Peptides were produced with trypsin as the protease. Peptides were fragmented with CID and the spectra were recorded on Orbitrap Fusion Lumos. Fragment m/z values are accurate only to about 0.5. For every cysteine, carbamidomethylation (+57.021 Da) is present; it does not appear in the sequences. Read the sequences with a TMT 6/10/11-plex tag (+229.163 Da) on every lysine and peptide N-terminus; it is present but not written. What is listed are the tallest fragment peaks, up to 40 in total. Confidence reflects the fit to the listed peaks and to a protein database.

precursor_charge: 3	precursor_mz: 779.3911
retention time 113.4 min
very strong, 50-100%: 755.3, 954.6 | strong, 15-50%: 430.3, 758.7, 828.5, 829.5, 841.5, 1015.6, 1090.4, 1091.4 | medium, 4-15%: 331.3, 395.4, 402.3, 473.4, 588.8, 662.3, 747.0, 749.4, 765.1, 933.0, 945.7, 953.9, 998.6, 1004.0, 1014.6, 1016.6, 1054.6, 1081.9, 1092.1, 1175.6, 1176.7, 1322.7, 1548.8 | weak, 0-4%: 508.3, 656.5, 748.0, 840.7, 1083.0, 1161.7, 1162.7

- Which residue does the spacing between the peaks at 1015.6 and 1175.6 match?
  It works out to 160.0, which fits cysteine (C) with carbamidomethylation (residue mass 160.0).

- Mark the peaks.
  473.4 is y_2; 395.4 is y_4 2+; 1015.6 is y_6; 1175.6 is y_7; 1322.7 is y_8; 755.3 is y_9 2+; 953.9 is y_13 2+; 331.3 is b_1; 430.3 is b_2; 656.5 is b_4; 828.5 is b_6; 1014.6 is b_7; 1161.7 is b_8; 998.6 is y_6-NH3; 402.3 is a_2; 829.5 is b_6 13C; 1016.6 is y_6 13C

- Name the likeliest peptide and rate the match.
  TVPEGDWFCPECRPK, 99%

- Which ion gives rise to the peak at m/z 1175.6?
  For m/z 1175.6, the assignment is y_7: the last 7 residues (CPECRPK), charge 1+.

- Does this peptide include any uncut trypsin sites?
  Count: 0.

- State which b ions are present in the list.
  b1, b2, b4, b6, b7 and b8.